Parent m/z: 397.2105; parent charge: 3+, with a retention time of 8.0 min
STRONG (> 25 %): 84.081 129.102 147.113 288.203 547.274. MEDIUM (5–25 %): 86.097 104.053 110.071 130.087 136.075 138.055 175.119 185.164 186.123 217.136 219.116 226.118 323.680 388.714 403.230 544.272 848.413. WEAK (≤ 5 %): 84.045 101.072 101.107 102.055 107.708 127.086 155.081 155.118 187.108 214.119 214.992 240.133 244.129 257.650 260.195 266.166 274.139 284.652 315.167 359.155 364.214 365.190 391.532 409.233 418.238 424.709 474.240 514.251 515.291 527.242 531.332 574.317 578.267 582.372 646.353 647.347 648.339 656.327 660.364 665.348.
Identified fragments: 84.081 [imm(K-NH3)], 86.097 [imm(L/I)], 101.107 [a1], 175.119 [y1], 226.118 [b2-NH3], 257.650 [y4-NH3^2], 266.166 [y4^2], 288.203 [y2], 315.167 [y5-NH3^2], 323.680 [y5^2], 359.155 [int DDK], 391.532 [parent-NH3^3], 403.230 [y3], 424.709 [y7^2], 474.240 [y8^2], 527.242 [b5-NH3], 544.272 [b5], 646.353 [y5], 848.413 [y7]
Proposed peptide: KNVSDDKDIR
How sure: almost certain, 99%
Calculated mass: 1188.6099 Da
Explained intensity: 43%
Bond coverage: 7 of 9
Protein's organism: Nasonia vitripennis
Neutral mass: 1188.610 Da
Stretches of unproven order: K1-N2, S4-D5

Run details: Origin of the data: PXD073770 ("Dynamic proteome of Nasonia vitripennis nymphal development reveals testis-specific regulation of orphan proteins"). The material is from Nasonia vitripennis. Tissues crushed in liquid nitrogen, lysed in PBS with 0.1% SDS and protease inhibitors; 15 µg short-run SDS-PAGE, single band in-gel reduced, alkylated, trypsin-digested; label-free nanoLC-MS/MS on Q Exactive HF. The sample was digested using trypsin. These spectra were measured on Q Exactive HF.